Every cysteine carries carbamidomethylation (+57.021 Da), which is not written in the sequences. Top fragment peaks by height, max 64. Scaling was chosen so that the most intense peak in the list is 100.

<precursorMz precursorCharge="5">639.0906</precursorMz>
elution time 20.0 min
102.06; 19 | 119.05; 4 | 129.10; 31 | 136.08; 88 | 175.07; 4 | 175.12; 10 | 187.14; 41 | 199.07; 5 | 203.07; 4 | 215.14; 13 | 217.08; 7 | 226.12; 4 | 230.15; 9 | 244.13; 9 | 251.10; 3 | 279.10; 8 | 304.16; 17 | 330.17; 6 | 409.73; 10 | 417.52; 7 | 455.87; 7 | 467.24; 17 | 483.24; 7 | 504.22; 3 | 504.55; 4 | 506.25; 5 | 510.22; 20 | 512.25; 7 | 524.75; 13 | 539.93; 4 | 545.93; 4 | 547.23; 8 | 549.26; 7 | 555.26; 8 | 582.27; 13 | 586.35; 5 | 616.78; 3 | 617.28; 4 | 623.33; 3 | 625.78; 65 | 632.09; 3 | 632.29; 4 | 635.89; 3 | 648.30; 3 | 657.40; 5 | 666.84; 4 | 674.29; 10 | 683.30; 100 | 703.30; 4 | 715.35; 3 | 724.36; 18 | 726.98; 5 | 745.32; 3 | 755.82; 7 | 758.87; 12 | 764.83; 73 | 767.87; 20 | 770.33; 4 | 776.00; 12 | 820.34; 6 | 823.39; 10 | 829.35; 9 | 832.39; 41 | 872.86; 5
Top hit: TLDKKPSKEMSSDSEYDSDDDRTKEER, 99%
Modified residues: none
Monoisotopic mass: 3190.4208 Da
Precursor error: -1.3 ppm
Bond coverage: 16 of 26
Species: Homo sapiens
Order not shown by the fragments: T1-L2, P6-S11, R22-E25
Fragment ions:
* 683.30 = y11²⁺
* 136.08 = imm Y
* 764.83 = y12²⁺
* 625.78 = y10²⁺
* 187.14 = a2
* 832.39 = b15²⁺
* 510.22 = y12³⁺
* 767.87 = b14²⁺
* 102.06 = imm E
* 724.36 = b13²⁺
* 467.24 = y7²⁺
* 304.16 = y2
* 524.75 = y8²⁺
* 582.27 = y9²⁺
* 215.14 = b2
* 758.87 = b14-H2O²⁺
* 823.39 = b15-H2O²⁺
* 674.29 = y11-H2O²⁺
* 409.73 = y6²⁺
* 175.12 = y1
* 244.13 = internal-DK
* 829.35 = y13²⁺
* 230.15 = internal-TK
* 279.10 = internal-YD
* 555.26 = b15³⁺
* 417.52 = y10³⁺
* 512.25 = b14³⁺
* 755.82 = y12-H2O²⁺
* 455.87 = y11³⁺
* 483.24 = b13³⁺
* 217.08 = internal-SE
* 330.17 = b3
* 820.34 = y13-H2O²⁺
* 872.86 = y14²⁺
* 586.35 = b5
* 199.07 = internal-SE-H2O
* 175.07 = internal-SS
* 617.28 = y10-H2O²⁺ M+1
* 203.07 = internal-SD
* 666.84 = b12²⁺
* 715.35 = b13-H2O²⁺
* 251.10 = internal-YD-CO
* 623.33 = b11²⁺
* 616.78 = y10-H2O²⁺

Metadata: Source organism: Homo sapiens. The sample: method: strong cation exchange fractionation; extract: strong cation exchange peptide fraction; fraction: SCX fraction 5. Protein cleavage by trypsin. Precursor fragmentation: HCD.